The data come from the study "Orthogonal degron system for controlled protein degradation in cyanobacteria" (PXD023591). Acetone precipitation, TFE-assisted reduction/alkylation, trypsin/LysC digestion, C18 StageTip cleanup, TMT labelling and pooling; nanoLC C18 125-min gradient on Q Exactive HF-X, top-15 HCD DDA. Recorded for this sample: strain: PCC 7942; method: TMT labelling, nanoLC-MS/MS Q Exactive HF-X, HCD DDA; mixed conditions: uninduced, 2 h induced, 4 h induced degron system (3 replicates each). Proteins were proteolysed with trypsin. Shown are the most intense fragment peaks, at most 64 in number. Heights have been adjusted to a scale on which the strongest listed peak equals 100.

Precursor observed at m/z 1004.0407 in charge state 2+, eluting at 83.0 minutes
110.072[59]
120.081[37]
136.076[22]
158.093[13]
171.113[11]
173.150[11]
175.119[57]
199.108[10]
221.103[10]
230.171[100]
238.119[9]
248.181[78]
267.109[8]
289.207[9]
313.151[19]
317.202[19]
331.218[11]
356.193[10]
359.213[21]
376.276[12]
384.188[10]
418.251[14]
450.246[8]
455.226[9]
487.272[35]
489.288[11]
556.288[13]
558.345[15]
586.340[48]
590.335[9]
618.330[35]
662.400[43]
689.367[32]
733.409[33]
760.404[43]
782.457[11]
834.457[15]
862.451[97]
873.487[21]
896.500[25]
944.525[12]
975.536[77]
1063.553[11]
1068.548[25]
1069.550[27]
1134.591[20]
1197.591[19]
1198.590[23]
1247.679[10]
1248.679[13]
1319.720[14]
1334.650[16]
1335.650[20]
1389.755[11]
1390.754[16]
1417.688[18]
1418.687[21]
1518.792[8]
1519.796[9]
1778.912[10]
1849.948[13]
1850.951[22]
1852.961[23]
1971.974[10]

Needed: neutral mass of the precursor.
Result 2006.067 Da; calc: (m/z − 1.00728) × 2.

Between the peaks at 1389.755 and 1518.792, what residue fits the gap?
A gap of 129.037 fits glutamate (E), residue mass 129.043.

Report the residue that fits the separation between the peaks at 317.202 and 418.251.
The difference is 101.049, which corresponds to threonine (T), residue mass 101.048.

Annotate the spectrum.
120.081  imm. F
158.093  y1-NH3
175.119  y1
230.171  cleaved tag
289.207  a1
317.202  b1
418.251  b2
450.246  y4
489.288  b3
590.335  a4
618.330  b4
662.400  y6
689.367  b5
760.404  b6
873.487  b7
944.525  b8
1063.553  y11
1134.591  y12
1247.679  y13
1248.679  y13 isotope
1389.755  y15
1390.754  y15 isotope
1518.792  y16
1519.796  y16 isotope

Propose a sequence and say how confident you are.
(tmt)-STAEAAIASGAADLVAFGR (99%)

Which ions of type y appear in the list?
y1, y4, y6, y11, y12, y13, y15 and y16.

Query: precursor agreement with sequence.
The computed m/z is 1004.0391; the error is therefore +1.6 ppm.